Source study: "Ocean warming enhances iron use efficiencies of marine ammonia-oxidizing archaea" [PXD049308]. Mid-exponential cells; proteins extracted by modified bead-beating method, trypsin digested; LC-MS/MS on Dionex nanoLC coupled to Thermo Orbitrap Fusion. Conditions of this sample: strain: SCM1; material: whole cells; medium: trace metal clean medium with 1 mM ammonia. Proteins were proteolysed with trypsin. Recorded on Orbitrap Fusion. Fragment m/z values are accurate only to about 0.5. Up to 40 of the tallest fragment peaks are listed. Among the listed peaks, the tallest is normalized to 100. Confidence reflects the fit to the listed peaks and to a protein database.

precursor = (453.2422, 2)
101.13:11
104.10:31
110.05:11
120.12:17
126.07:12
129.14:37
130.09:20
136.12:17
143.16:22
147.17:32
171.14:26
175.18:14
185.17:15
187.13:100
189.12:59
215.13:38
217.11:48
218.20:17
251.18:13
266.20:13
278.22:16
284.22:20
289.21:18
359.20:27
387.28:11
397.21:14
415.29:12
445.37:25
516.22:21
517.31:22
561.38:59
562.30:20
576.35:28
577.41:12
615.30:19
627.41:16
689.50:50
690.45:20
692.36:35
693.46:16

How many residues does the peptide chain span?
The peptide has 8 residues.

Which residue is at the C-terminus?
K (lysine).

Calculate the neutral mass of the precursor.
Neutral mass = 2 × (m/z − 1.00728) = 904.470 Da.

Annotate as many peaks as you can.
[(147.17, "y1 +K"), (218.20, "y2 +A"), (445.37, "y4 +NL"), (576.35, "y5 +M"), (689.50, "y6 +L"), (217.11, "b2 +SE"), (129.14, "y1-18"), (189.12, "a2"), (104.10, "immonium M"), (577.41, "y5 M+1"), (690.45, "y6 M+1")]

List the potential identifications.
SELMNLAK
Estimated probability: 0.99

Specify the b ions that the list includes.
b2.

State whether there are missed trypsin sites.
No site was missed.

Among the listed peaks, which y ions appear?
y1, y2, y4, y5 and y6.